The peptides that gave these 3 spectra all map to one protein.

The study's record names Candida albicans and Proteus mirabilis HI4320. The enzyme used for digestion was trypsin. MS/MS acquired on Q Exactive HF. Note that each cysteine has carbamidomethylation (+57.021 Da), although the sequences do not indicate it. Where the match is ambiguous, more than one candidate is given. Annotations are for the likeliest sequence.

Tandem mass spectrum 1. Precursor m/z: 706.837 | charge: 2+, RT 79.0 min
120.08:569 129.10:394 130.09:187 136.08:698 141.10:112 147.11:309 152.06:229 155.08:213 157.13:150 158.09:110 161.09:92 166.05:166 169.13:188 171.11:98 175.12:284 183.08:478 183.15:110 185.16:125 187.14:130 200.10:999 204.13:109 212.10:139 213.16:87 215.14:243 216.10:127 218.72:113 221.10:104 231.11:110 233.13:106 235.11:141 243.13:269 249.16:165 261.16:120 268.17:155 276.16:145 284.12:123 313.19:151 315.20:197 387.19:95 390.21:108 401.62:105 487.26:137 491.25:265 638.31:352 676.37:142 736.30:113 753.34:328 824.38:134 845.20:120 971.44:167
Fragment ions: b2 at 200.10, imm(F) at 120.08, b2-NH3 at 183.08, y1-H2O at 129.10, y5 at 638.31, y6 at 753.34, y1 at 147.11, LE internal at 243.13, y4 at 491.25, LE-CO internal at 215.14, y1-NH3 at 130.09, y8 at 971.44, b3 at 313.19, y2 at 276.16, FS internal at 235.11, y7 at 824.38, SQ internal at 216.10, y6-NH3 at 736.30, LEF internal at 390.21, y3-NH3 at 387.19
Candidate sequences:
1) AQLEFAN(deam)FSQEK, secure, 99%

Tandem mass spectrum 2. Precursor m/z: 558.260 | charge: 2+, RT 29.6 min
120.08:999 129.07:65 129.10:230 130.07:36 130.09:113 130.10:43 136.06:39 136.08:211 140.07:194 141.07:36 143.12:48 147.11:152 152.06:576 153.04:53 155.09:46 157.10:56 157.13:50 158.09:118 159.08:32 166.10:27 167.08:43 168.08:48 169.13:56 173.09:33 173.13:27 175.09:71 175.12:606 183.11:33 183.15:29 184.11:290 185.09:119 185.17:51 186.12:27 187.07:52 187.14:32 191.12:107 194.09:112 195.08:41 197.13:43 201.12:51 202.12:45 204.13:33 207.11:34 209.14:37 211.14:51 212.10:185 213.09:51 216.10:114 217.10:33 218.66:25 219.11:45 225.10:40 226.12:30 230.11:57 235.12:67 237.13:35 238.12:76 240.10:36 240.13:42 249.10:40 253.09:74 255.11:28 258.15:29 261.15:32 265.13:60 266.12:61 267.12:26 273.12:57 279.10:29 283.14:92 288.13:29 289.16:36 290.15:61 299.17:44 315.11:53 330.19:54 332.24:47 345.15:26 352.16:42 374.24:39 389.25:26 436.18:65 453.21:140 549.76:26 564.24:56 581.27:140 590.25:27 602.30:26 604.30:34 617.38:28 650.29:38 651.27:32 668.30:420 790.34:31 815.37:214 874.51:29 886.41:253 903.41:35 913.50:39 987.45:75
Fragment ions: imm(F) at 120.08, y1 at 175.12, y5 at 668.30, y7 at 886.41, y6 at 815.37, imm(Y) at 136.08, b2-H2O at 212.10, y3 at 453.21, y4 at 581.27, y1-NH3 at 158.09, SQ internal at 216.10, AF-CO internal at 191.12, b3-H2O at 283.14, y8 at 987.45, y3-NH3 at 436.18, y2 at 290.15, y2-NH3 at 273.12, b2 at 230.11, y4-NH3 at 564.24, b2-NH3 at 213.09, a2 at 202.12, AF internal at 219.11, y5-H2O at 650.29, TA internal at 173.09, y5-NH3 at 651.27, YD internal at 279.10
Candidate sequences:
1) QTAFSQYDR, secure, 99%

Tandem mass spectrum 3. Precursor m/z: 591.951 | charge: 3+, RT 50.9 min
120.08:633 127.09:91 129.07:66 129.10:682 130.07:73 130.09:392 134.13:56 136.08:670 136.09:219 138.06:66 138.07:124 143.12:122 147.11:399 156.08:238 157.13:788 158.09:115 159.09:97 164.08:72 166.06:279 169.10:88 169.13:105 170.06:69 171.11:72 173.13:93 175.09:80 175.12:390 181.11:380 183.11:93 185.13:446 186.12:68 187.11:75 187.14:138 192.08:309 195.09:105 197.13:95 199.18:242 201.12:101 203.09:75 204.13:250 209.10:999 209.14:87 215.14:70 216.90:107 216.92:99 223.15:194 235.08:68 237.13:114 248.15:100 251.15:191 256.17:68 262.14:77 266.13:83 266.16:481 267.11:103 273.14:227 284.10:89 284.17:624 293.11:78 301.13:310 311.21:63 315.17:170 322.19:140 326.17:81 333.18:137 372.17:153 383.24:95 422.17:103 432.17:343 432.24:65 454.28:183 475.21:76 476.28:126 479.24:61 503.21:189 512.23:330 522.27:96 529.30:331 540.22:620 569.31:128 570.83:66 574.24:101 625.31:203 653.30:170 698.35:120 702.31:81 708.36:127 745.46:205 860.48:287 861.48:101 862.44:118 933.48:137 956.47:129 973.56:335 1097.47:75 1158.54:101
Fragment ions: a2 at 157.13, y1-H2O at 129.10, imm(Y) at 136.08, imm(F) at 120.08, y2 at 284.17, y2-H2O at 266.16, b2 at 185.13, y1 at 147.11, y1-NH3 at 130.09, MYH internal at 432.17, AMYH internal at 503.21, y4 at 454.28, YHA internal at 372.17, y5 at 569.31, y6 at 698.35, y3 at 383.24
Candidate sequences:
1) LAMYHAQNFEDAVHK, secure, 99%

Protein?
Aldehyde-alcohol dehydrogenase (adhE, B4EXR9, Proteus mirabilis).

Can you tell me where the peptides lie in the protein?
AQLEFANFSQEK (19-30), LAMYHAQNFEDAVHK (341-355), QTAFSQYDR (760-768).

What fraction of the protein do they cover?
4% coverage, from 36 of 887 residues.